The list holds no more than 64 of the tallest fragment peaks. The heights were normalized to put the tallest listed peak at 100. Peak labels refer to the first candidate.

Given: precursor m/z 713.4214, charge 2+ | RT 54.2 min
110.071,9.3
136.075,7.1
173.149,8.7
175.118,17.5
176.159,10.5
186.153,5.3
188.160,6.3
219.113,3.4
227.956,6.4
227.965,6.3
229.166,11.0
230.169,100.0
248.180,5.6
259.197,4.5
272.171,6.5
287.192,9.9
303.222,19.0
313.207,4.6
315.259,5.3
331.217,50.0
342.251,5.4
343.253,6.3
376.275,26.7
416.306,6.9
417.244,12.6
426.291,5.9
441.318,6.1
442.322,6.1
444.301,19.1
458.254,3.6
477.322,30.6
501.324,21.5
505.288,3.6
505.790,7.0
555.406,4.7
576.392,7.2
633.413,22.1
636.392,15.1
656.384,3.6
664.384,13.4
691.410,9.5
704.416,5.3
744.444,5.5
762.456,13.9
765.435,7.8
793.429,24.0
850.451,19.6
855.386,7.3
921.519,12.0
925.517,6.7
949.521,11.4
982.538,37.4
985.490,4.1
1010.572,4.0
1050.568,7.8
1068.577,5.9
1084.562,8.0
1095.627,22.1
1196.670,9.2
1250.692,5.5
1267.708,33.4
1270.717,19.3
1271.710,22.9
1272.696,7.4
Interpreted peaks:
  376.275 y1
  477.322 y2
  576.392 y3
  633.413 y4
  762.456 y5
  925.517 y6
  982.538 y7
  1095.627 y8
  331.217 b1
  444.301 b2
  501.324 b3
  664.384 b4
  793.429 b5
  850.451 b6
  949.521 b7
  1050.568 b8
  744.444 y5-H2O
  426.291 b2-H2O
  303.222 a1
  416.306 a2
  636.392 a4
  765.435 a5
  921.519 a7
  704.416 precursor-H2O++
  136.075 immonium Y
  230.169 whole tag
Proposed peptide: (+229.16)-TIGYEGVTK(+229.16) (confidence 0.99)
PTMs: a TMT 6/10/11-plex tag on the N-terminus and a TMT 6/10/11-plex tag on K9
Elemental formula: C59[13C]8H110N12[15N]2O19
Error: +0.1 ppm
Share of listed intensity explained: 62%
Bonds covered: 8 of 8
Protein: LD31322p (Dmel\CG12301, Q9VUR2)
Species: Drosophila melanogaster
Observed mass: 1424.828 Da
Residues the ladder does not order: none

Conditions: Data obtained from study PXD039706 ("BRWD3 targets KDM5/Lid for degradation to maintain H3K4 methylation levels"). Origin (species): Drosophila melanogaster. Recorded for this sample: material: embryos; time: 18-24 h after egg laying; extract: anti-HA immunoprecipitation; mixed conditions: BRWD3-HA IP and Oregon-R control IP, 3 replicates each. The digesting enzyme was trypsin. Recorded with HCD fragmentation (instrument: Orbitrap Fusion).